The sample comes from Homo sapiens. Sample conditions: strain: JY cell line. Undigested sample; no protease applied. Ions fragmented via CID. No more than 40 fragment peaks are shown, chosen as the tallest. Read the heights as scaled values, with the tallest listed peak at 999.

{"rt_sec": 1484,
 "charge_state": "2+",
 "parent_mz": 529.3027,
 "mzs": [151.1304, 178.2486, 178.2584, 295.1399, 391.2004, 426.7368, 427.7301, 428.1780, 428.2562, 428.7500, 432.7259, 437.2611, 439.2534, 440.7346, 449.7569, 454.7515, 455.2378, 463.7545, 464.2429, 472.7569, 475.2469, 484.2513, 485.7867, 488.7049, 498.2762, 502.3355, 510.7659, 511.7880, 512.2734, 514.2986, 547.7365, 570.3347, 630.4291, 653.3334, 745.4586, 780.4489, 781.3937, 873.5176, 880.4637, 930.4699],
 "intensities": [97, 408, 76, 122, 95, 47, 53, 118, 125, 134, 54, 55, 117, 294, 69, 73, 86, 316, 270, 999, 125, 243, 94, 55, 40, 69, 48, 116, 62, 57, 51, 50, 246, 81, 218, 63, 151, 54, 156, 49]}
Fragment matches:
| m/z | ion |
|---|---|
| 295.1399 | b3-H2O |
| 428.1780 | b4 |
| 428.2562 | y7-H2O²⁺ |
| 428.7500 | y7-NH3²⁺ |
| 437.2611 | y7²⁺ |
| 454.7515 | b8-H2O²⁺ |
| 455.2378 | b8-NH3²⁺ |
| 463.7545 | b8²⁺ |
| 485.7867 | y8²⁺ |
| 502.3355 | y4 |
| 630.4291 | y5 |
| 745.4586 | y6 |
| 873.5176 | y7 |
Top hit: SPQDKRTLL
Confidence: 99%
PTMs: none | Calculated mass: 1056.5928 Da | Backbone bonds with an ion: 6 of 8 | From protein: TBC1 domain family member 15 (TBC1D15, Q8TC07) | Protein positions: 186-194 | Order not fixed by the main ion series: R6-L8